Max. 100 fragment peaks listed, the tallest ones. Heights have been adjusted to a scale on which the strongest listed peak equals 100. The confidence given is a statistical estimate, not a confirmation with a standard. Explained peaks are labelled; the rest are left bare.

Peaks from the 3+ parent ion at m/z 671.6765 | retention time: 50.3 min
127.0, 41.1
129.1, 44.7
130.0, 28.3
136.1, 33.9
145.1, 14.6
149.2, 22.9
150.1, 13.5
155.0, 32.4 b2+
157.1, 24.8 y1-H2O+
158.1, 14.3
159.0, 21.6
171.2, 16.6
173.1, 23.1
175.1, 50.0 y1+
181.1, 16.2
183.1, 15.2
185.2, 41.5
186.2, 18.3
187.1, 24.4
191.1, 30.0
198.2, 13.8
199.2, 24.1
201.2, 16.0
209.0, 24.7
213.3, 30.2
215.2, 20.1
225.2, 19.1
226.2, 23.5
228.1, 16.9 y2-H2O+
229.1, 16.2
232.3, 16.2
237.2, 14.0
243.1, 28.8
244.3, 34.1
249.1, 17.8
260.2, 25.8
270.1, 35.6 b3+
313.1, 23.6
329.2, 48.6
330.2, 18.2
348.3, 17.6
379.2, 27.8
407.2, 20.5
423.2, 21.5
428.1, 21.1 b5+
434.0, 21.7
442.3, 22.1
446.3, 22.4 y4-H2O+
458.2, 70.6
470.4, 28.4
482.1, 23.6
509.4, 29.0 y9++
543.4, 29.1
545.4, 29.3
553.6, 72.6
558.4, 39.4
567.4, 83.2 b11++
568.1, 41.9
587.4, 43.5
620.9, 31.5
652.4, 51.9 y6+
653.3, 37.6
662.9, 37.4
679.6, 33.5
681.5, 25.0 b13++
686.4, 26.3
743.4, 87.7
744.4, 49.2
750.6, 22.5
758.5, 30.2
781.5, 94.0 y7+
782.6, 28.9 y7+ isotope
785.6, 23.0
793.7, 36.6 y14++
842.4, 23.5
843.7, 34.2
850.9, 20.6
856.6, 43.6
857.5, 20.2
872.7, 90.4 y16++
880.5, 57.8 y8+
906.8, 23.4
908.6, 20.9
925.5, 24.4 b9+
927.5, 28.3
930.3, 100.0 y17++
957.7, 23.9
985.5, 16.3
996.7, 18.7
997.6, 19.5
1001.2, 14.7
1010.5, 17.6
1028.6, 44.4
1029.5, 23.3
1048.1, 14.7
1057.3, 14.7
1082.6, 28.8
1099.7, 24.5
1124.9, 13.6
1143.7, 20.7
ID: GPDGTLIRDAHVETSAFAR
Estimated probability: 99%
PTMs: none | Formula: C86H137N27O29 | Calculated monoisotopic mass: 2012.0076 Da | Precursor mass error: +0.1 ppm | Share of listed intensity explained: 27% | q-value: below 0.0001 | Organism: Mycolicibacterium smegmatis | Precursor neutral mass: 2012.008 Da

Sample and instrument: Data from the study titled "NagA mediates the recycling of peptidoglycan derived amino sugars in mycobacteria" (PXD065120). The biological material was derived from Mycolicibacterium smegmatis. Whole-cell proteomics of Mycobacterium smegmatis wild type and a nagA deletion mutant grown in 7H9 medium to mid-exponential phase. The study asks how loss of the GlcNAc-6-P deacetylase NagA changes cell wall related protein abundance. Recorded for this sample: material: whole cells; medium: Middlebrook 7H9; time: mid-exponential phase (OD600 0.8); genotype: wild type. For digestion, trypsin was used. Source instrument: Orbitrap Fusion. Fragment tolerance: 0.5 m/z.